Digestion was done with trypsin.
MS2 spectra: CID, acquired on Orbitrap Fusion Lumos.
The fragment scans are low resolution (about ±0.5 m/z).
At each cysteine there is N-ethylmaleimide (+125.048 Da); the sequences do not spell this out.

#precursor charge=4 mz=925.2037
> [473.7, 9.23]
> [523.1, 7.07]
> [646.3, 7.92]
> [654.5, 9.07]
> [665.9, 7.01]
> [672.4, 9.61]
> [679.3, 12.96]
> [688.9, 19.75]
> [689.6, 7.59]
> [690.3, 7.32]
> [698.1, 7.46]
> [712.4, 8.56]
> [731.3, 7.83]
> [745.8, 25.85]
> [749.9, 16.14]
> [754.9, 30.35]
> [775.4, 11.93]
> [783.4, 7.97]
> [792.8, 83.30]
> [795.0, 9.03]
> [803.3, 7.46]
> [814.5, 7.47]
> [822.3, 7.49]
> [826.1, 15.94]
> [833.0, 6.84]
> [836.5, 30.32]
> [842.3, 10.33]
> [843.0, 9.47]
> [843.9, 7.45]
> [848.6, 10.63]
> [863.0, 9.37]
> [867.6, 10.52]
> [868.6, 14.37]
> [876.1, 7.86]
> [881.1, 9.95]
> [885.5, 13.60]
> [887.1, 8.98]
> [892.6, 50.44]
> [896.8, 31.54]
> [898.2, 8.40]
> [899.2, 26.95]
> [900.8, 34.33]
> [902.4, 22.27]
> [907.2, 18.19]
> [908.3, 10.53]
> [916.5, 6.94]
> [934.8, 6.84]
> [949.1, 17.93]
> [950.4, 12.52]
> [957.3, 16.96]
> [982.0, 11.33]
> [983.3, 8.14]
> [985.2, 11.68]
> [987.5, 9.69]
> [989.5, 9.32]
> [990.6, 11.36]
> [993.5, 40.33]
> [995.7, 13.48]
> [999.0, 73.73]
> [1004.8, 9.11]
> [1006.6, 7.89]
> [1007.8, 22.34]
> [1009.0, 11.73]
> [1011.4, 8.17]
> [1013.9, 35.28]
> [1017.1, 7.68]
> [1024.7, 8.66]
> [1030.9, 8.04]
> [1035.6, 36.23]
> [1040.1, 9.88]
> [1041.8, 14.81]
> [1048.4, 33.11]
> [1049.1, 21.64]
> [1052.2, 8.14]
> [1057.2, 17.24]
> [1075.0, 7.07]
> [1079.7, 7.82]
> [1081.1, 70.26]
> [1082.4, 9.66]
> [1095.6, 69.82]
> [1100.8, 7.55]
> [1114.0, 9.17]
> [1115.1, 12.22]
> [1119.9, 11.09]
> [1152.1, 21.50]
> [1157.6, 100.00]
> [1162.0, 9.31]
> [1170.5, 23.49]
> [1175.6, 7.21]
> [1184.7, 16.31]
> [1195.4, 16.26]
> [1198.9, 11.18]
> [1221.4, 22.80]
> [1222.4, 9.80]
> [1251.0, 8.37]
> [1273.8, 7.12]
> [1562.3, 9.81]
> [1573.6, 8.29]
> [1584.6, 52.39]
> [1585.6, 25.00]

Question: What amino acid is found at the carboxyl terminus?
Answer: K = lysine.

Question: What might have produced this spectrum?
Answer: NINDHRPVFSQSLYELTVPEHCPTGYLVTDK (99%)

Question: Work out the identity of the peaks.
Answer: y9+ at 993.5, y10+ at 1221.4, y13+ at 1584.6, y13++ at 792.8, y14++ at 842.3, y17++ at 1013.9, y18++ at 1095.6, y19++ at 1152.1, y26+++ at 1035.6, y27+++ at 1081.1, y29+++ at 1157.6, b8++ at 473.7, b13++ at 754.9, b14++ at 836.5, b15++ at 900.8, b16++ at 957.3, b17++ at 1007.8, b20++ at 1170.5, b23+++ at 934.8, b26++ at 1562.3, b27+++ at 1079.7, b30+++ at 1184.7, b17-H2O++ at 999.0, y20++ or y30+++ at 1195.4, y10+ 13C at 1222.4, y13+ 13C at 1585.6